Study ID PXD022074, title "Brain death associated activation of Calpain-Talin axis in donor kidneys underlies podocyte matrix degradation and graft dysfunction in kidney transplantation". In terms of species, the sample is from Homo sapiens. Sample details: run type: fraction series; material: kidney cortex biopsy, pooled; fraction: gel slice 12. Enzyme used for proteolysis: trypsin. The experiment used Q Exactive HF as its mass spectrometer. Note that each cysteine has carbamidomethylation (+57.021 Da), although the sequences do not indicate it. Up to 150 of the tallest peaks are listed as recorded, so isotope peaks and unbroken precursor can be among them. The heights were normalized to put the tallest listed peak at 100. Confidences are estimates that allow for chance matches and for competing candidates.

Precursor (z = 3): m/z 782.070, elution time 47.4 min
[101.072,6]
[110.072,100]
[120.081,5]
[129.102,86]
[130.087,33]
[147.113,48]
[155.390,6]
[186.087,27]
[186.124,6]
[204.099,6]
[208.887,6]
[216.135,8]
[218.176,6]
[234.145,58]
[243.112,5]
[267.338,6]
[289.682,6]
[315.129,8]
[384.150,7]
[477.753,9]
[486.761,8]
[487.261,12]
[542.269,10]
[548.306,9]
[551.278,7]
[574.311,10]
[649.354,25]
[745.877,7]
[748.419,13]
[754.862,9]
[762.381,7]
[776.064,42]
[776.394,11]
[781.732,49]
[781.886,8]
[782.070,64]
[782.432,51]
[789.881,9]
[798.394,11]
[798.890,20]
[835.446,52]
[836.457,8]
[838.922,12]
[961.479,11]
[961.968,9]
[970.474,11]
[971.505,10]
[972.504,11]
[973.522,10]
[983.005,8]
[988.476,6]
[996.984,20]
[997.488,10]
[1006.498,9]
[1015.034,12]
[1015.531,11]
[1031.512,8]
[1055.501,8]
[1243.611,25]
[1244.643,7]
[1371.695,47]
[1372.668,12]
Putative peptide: [+43.0058]-SGQSLTDRITAAQHSVTGSAVSK, moderate
Fragment annotation: 147.113 -> y1+, 234.145 -> y2+, 548.306 -> y6+, 649.354 -> y7+, 748.419 -> y8+, 835.446 -> y9+, 972.504 -> y10+, 486.761 -> y10++, 971.505 -> y19++, 1015.034 -> y20++, 1244.643 -> b12+, 1372.668 -> b13+, 798.890 -> b15++, 1006.498 -> b20++, 129.102 -> y1-H2O+, 130.087 -> y1-NH3+, 216.135 -> y2-H2O+, 477.753 -> y10-H2O++, 542.269 -> y11-NH3++, 789.881 -> b15-H2O++, 961.968 -> b19-H2O++, 776.064 -> precursor-H2O+++, 782.070 -> precursor+++, 186.087 -> internal-GQ, 101.072 -> immonium Q, 110.072 -> immonium H, 776.394 -> precursor-H2O+++ 13C, 1015.531 -> y20++ 13C